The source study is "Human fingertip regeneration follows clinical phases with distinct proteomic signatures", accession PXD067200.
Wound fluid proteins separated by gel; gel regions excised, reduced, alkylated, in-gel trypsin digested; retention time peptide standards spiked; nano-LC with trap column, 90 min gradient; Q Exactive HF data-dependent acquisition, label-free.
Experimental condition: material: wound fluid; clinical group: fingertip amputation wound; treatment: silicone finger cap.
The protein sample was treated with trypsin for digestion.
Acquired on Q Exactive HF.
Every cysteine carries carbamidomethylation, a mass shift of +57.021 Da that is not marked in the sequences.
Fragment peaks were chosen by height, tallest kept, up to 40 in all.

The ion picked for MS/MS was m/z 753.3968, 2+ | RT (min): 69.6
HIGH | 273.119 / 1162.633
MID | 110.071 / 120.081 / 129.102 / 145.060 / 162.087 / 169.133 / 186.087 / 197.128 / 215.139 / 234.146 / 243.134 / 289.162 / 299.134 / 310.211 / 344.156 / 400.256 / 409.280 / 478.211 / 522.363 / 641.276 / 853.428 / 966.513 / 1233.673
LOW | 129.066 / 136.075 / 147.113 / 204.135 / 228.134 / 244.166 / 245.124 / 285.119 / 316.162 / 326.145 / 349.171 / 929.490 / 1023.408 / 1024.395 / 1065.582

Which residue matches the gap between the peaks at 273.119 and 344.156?
Taking the difference yields 71.037, in agreement with alanine (A), residue mass 71.037.

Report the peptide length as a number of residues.
Residue count: 14.

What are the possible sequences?
SGQAPVLVIYEDSK [secure]

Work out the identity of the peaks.
- y1-H2O, 129.102
- imm(Y), 136.075
- b2, 145.060
- y1, 147.113
- int(PV-CO), 169.133
- int(GQ), 186.087
- int(PV), 197.128
- y2, 234.146
- a3, 245.124
- b3, 273.119
- int(PVL), 310.211
- a4, 316.162
- b4-H2O, 326.145
- b4, 344.156
- y3, 349.171
- int(PVLV), 409.280
- y4, 478.211
- int(PVLVI), 522.363
- y5, 641.276
- y7, 853.428
- y8, 966.513
- y9, 1065.582
- y10, 1162.633
- y11, 1233.673

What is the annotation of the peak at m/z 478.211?
m/z 478.211 is labelled y4, which refers to the last 4 residues (EDSK), charge 1+.

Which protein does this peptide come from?
Immunoglobulin lambda variable 3-10 (IGLV3-10, A0A075B6K4), residues 58 to 71.